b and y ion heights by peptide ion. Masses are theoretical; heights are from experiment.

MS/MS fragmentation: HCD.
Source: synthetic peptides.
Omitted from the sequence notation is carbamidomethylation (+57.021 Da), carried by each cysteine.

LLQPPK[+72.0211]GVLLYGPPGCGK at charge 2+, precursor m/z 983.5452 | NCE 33
147.11/18 y1
204.13/13 y2
227.18/26 b2
355.23/14 b3
364.16/15 y3
421.19/14 y4
672.31/100 y7
806.43/8 y15++
1160.61/8 y11
1217.63/10 y12

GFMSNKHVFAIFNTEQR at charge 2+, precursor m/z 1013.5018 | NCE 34
175.12/64 y1
303.18/100 y2
432.22/30 y3
533.27/6 y4
802.37/16 b7
862.42/4 b15++
901.43/7 b8
1125.57/5 y9
1224.64/13 y10
1594.78/26 b14
1723.83/44 b15
1851.88/14 b16

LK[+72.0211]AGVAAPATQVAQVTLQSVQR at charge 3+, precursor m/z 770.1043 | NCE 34
175.12/47 y1
303.18/9 y2
314.21/27 b2
342.21/4 b7++
385.24/13 b3
390.73/14 b8++
402.25/13 y3
426.25/5 b9++
442.27/5 b4
489.28/34 y4
541.33/10 b5
612.37/22 b6
617.34/27 y5
683.41/74 b7
730.42/29 y6
831.47/100 y7
851.50/14 b9
930.54/54 y8
1058.60/48 y9
1129.63/77 y10
1228.70/19 y11
1356.76/8 y12

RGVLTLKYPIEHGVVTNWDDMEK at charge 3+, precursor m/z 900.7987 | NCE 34
147.11/60 y1
157.10/17 b3++
276.16/70 y2
407.20/100 y3
522.22/94 y4
637.25/53 y5
823.33/45 y6
885.41/8 y15++
937.37/28 y7
1038.42/90 y8
1137.49/64 y9
1138.06/41 y19++
1277.64/21 b22++

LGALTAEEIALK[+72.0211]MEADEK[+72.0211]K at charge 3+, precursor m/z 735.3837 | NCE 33
147.11/32 y1
171.11/15 b2
242.15/13 b3
355.23/4 b4
396.19/3 y6++
456.28/100 b5
527.32/32 b6
656.36/24 b7
785.40/6 b8
807.43/13 b15++
898.49/10 b9

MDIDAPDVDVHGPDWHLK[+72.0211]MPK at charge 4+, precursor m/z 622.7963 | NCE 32
147.11/17 y1
244.17/50 y2
247.07/100 b2
344.71/1 y5++
360.16/8 b3
375.21/25 y3
413.24/14 y6++
473.24/3 y11+++
475.19/6 b4
506.28/28 y7++
563.79/3 y8++
575.32/16 y4
577.63/11 y14+++
612.32/7 y9++
615.97/1 y15+++
640.83/27 y10++
648.32/81 y16+++
672.00/8 y17+++
688.41/22 y5
705.33/8 b18+++
709.36/34 y11++
739.32/1 b14++
758.89/17 y12++
786.38/1 y20+++
816.40/21 y13++
825.47/7 y6
832.36/1 b15++
857.37/1 b8
865.94/10 y14++
923.45/15 y15++
957.43/2 b17++
971.98/44 y16++
972.40/1 b9
1007.50/18 y17++
1011.54/9 y7
1057.49/2 b18++
1065.01/20 y18++
1126.57/1 y8
1223.62/9 y9
1280.65/16 y10
1417.70/8 y11
1516.77/1 y12
1631.80/2 y13

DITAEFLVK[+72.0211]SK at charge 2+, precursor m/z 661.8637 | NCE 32
147.11/100 y1
229.12/80 b2
234.14/39 y2
330.17/74 b3
401.20/15 b4
434.26/77 y3
533.33/61 y4
646.41/39 y5
793.48/80 y6
922.52/53 y7
993.56/51 y8
1089.58/17 b9
1094.61/66 y9

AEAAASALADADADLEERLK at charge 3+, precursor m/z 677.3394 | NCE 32
147.11/42 y1
201.09/100 b2
260.20/11 y2
272.12/66 b3
343.16/28 b4
416.30/8 y3
501.23/1 b6
545.34/12 y4
580.30/10 y10++
637.81/9 y11++
673.33/21 y12++
674.38/3 y5
685.35/6 b8
729.88/23 y13++
756.39/1 b9
765.39/30 y14++
787.47/19 y6
808.91/24 y15++
844.43/31 y16++
871.42/1 b10
879.95/19 y17++
902.49/25 y7
915.47/21 y18++
973.53/28 y8
1088.56/14 y9
1128.52/2 b13
1159.60/13 y10
1274.62/21 y11
1345.66/22 y12
1529.78/3 y14